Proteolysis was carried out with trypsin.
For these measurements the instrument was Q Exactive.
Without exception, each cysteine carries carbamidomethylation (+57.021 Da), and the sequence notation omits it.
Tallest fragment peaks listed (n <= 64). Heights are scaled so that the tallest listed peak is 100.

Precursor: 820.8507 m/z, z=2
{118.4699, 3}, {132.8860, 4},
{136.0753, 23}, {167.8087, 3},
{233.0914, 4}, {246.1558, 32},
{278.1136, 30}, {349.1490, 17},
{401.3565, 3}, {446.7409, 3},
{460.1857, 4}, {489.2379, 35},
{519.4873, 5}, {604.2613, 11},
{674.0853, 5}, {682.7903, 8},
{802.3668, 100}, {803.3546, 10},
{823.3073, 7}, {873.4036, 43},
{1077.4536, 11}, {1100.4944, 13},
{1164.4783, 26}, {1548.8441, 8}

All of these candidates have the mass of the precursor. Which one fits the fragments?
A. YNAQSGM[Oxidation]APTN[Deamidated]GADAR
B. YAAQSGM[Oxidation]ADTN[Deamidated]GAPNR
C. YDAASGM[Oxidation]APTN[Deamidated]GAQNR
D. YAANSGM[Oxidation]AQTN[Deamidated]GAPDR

Answer: A
The counts of b and y ions that match are 9 for A, 1 for B, 0 for C and 1 for D.

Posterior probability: 99%
Ions assigned: 802.3668 = y8+, 873.4036 = y9+, 489.2379 = y5+, 246.1558 = y2+, 278.1136 = b2+, 1164.4783 = y12+, 136.0753 = Y immonium, 349.1490 = b3+, 1100.4944 = y12-CH4SO+, 604.2613 = y6+, 1077.4536 = y11+, 460.1857 = b4-NH3+